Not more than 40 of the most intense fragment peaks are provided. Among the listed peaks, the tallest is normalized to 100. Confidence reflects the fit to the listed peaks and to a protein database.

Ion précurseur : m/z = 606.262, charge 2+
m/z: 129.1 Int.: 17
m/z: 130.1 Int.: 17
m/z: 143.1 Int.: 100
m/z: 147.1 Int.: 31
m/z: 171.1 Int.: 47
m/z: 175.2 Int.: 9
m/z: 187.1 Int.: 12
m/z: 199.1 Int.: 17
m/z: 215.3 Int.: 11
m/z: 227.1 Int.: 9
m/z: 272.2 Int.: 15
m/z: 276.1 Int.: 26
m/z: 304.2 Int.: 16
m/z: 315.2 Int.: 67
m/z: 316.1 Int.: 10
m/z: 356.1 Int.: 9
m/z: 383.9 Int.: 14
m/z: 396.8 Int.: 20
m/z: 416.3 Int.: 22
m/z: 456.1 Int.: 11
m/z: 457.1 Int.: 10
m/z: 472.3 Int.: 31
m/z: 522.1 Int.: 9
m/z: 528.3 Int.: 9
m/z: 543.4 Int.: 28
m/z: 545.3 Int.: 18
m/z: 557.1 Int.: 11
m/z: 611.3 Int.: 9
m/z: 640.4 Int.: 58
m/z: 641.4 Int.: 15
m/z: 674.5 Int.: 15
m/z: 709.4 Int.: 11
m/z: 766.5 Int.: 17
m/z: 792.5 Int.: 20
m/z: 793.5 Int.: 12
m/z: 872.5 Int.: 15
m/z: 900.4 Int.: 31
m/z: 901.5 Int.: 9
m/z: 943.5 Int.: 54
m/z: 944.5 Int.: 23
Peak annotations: 147.1 = y1 +K | 315.2 = y3 +PA | 416.3 = y4 +T | 545.3 = y5 +E | 674.5 = y6 +E | 171.1 = b2 +AV | 129.1 = y1-H2O | 130.1 = y1-NH3 | 528.3 = y5-NH3 | 872.5 = y8-H3PO4 | 943.5 = y9-H3PO4 | 472.3 = y9-H3PO4 2+ | 143.1 = a2 | 944.5 = y9-H3PO4 isotope
ID: AVAS[+79.9663]EEETPAK 99%
Chemical formula: C47H79N12O23P
Intensity explained: 53%
Bond coverage: 6 of 10
Organism: Mus musculus
Measured neutral mass: 1210.509 Da

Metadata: Taxonomy: Mus musculus. The instrument was Orbitrap Fusion Lumos. Fragments were measured at unit resolution, so match them within 0.5 m/z.